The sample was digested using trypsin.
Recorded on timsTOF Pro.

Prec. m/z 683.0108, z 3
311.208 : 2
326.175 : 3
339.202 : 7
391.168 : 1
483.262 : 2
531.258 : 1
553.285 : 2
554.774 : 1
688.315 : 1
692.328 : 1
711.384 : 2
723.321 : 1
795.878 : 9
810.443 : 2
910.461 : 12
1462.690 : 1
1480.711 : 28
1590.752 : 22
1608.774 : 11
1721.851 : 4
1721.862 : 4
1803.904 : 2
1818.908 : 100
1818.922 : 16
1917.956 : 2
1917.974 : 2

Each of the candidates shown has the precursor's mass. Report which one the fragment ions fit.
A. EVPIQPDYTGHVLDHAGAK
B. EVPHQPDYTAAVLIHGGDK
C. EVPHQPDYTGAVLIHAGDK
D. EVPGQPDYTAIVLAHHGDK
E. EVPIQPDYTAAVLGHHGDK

Choice A, EVPIQPDYTGHVLDHAGAK.

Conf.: very strong
Interpreted peaks:
326.175  b3
339.202  int PIQ
483.262  y5
553.285  y11 2+
692.328  y13 2+
711.384  y7
795.878  y15-H2O 2+
810.443  y8
1462.690  y14-H2O
1480.711  y14
1590.752  y15-H2O
1608.774  y15
1721.862  y16
1818.908  y17
1917.974  y18